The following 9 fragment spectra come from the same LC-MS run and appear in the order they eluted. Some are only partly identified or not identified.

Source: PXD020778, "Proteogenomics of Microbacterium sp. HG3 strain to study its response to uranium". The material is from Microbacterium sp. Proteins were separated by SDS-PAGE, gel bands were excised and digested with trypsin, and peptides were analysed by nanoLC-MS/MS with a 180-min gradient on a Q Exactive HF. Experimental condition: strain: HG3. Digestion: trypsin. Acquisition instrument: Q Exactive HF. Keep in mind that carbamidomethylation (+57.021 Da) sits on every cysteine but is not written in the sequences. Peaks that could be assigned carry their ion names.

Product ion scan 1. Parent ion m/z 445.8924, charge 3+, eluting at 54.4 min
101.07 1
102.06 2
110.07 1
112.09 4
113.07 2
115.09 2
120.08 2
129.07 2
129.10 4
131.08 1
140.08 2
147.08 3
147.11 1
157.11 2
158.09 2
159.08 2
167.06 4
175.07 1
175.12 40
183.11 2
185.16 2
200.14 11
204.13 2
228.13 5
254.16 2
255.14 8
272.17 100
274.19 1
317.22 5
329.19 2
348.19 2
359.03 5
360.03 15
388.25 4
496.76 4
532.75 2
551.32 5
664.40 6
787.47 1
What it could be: unidentified
Observed mass: 1334.655 Da

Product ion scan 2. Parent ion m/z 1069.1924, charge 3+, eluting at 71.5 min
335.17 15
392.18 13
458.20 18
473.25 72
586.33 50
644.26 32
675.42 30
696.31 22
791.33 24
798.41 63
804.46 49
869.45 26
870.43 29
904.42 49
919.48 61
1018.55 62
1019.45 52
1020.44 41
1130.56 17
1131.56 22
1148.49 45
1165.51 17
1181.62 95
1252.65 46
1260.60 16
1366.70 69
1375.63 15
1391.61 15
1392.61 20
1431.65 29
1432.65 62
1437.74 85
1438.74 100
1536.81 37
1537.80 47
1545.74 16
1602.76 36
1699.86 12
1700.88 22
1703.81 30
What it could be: unidentified
Observed mass: 3204.555 Da
Several fragments fit a peptide of similar m/z: AAGYATGLGDEGGFAPDLPSNR, 2+, precursor 1068.51. Ions: y4 473.25, y5 586.33, y7 798.41, y8 869.45, y11 1130.56, y14 1431.65

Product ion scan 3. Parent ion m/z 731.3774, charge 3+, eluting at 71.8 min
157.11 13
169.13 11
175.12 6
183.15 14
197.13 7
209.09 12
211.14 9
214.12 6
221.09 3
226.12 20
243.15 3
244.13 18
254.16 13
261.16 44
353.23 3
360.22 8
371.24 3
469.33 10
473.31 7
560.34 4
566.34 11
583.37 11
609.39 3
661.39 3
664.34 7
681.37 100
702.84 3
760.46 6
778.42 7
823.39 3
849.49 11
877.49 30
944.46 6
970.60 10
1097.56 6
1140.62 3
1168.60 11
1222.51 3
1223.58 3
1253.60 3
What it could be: unknown
Observed mass: 2191.110 Da

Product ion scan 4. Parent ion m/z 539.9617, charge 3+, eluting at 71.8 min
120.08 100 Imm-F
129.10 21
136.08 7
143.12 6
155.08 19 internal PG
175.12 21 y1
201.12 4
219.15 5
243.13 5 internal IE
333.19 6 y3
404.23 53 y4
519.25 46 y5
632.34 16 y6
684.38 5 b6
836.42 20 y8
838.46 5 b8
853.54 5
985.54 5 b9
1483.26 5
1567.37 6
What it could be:
1) AEKIEIPGFLDAGTR isolated at M+1: 90%
Modifications: none; Explained intensity: 83%; Observed mass: 1616.863 Da (M+1 peak)

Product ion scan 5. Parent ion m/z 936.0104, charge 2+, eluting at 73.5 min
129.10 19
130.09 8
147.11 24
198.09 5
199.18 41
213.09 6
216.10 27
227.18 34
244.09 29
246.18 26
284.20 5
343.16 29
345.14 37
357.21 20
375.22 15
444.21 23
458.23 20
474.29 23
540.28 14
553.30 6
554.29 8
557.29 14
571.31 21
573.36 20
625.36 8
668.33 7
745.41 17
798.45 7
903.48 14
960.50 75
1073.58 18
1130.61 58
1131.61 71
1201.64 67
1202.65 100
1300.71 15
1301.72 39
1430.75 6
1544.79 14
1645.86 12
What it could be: none found
Observed mass: 1870.006 Da

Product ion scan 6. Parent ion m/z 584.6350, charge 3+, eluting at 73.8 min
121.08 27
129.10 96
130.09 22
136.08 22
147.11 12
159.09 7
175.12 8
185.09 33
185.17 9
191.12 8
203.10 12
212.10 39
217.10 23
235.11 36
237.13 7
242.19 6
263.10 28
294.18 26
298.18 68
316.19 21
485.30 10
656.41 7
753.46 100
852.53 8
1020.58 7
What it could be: none found
Observed mass: 1750.883 Da

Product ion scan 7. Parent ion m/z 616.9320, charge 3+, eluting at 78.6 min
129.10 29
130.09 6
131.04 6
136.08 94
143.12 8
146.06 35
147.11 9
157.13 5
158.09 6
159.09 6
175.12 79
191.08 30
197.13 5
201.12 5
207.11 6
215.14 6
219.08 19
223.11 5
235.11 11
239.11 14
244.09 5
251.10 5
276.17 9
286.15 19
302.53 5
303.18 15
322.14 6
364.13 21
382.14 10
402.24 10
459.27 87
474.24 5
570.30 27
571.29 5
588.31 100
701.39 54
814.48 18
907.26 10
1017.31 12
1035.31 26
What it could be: none found
Observed mass: 1847.774 Da

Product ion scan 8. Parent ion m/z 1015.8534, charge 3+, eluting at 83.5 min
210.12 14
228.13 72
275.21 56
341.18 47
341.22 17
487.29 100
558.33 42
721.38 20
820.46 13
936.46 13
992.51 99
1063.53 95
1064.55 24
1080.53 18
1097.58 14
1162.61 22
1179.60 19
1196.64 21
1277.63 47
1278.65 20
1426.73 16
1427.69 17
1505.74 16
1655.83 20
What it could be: no confident match
Observed mass: 3044.538 Da

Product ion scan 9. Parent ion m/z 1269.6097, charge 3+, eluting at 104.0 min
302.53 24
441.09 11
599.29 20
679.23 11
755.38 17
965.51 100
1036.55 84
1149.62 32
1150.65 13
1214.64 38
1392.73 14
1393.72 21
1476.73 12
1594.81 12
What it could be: unassigned
Observed mass: 3805.807 Da